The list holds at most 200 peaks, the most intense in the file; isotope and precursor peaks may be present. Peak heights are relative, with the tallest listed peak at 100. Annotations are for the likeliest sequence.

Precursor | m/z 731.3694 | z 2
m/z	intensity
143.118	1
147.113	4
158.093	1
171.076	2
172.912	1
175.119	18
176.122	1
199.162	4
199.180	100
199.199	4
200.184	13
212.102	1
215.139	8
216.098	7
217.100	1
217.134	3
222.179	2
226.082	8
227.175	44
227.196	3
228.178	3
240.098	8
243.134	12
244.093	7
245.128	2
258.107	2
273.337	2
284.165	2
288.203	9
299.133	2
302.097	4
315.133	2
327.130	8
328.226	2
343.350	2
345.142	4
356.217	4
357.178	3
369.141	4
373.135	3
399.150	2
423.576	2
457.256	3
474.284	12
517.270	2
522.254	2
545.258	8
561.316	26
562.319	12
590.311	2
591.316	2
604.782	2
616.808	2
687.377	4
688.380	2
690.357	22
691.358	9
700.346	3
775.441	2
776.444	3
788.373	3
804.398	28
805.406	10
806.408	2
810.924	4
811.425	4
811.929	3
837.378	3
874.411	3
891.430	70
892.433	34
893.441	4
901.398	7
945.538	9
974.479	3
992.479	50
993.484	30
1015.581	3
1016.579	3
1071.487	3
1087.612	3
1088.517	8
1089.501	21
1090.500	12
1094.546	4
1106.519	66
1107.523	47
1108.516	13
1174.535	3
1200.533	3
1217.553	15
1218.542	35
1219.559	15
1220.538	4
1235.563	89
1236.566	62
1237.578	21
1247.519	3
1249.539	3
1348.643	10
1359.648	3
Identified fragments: y1+ at 175.119, y2+ at 288.203, y3+ at 474.284, y4+ at 561.316, y5+ at 690.357, y6+ at 804.398, y7+ at 891.430, y8+ at 992.479, y9+ at 1106.519, y10+ at 1235.563, y11+ at 1348.643, b2+ at 227.175, b3+ at 356.217, b10+ at 1174.535, y1-NH3+ at 158.093, y3-NH3+ at 457.256, y7-NH3+ at 874.411, y9-H2O+ at 1088.517, y9-NH3+ at 1089.501, y10-H2O+ at 1217.553, y10-NH3+ at 1218.542, a2+ at 199.180, a3+ at 328.226, int LE-CO at 215.139, int NT at 216.098, int EN-H2O at 226.082, int LE at 243.134, int EN at 244.093, int ENT-H2O at 327.130, int ENT at 345.142, int LEN at 357.178, y1+ isotope at 176.122, a2+ isotope at 200.184, int NT isotope at 217.100, b2+ isotope at 228.178, y4+ isotope at 562.319, y5+ isotope at 691.358, y6+ isotope at 805.406, y6+ 2nd isotope at 806.408, y7+ isotope at 892.433, y7+ 2nd isotope at 893.441, y8+ isotope at 993.484, y9-NH3+ isotope at 1090.500, y9+ isotope at 1107.523, y10+ isotope at 1236.566, y10+ 2nd isotope at 1237.578
Rank 1: LLENTSNESWLR 99%
Mods: none
Mass error: -1.2 ppm
Matched intensity: 83%
Stretches of unproven order: none
Probable second peptide in the scan: AADDAAGLAISENLK [z=2] - y1+ at 147.113, b3+ at 258.107, b4+ at 373.135, y5+ at 590.311, y10+ at 1015.581

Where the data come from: The sample: organism: Bdellovibrio bacteriovorus; material: cells; extract: whole cell extract; method: Q Exactive, HCD, 120 min gradient. The digest was prepared with trypsin. The method of fragmentation was HCD.